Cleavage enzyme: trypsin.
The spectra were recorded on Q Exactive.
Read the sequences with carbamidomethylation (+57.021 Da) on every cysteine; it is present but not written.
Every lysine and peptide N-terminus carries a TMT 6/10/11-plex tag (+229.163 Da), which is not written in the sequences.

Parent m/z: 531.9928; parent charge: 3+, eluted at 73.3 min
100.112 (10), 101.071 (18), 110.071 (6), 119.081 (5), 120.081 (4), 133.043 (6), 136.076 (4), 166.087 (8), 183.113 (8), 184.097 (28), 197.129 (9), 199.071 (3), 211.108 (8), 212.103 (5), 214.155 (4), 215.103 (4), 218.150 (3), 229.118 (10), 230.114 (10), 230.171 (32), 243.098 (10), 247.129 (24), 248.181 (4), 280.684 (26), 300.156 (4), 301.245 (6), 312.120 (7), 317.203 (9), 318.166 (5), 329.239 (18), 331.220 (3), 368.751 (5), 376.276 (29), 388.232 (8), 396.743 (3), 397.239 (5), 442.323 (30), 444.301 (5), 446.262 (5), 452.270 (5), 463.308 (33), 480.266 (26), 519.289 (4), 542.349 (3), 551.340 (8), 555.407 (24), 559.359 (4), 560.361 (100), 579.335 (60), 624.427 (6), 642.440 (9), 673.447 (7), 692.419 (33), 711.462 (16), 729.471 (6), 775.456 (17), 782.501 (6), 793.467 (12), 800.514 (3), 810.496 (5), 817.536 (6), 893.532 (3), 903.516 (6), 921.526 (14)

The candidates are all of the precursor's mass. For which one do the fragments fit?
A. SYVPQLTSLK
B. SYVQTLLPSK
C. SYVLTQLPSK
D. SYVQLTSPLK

C, i.e. SYVLTQLPSK. b and y ions matched in the spectrum: 4 for A, 9 for B, 11 for C and 6 for D.

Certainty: 0.99
Matched peaks: 101.071 (Imm-Q) | 136.076 (Imm-Y) | 212.103 (internal-TQ-H2O) | 230.114 (internal-TQ) | 230.171 (cleaved tag) | 280.684 (y3++) | 317.203 (b1) | 376.276 (y1) | 452.270 (a2) | 463.308 (y2) | 480.266 (b2) | 542.349 (y3-H2O) | 551.340 (a3) | 560.361 (y3) | 579.335 (b3) | 673.447 (y4) | 692.419 (b4) | 775.456 (b5-H2O) | 793.467 (b5) | 893.532 (a6) | 903.516 (b6-H2O) | 921.526 (b6)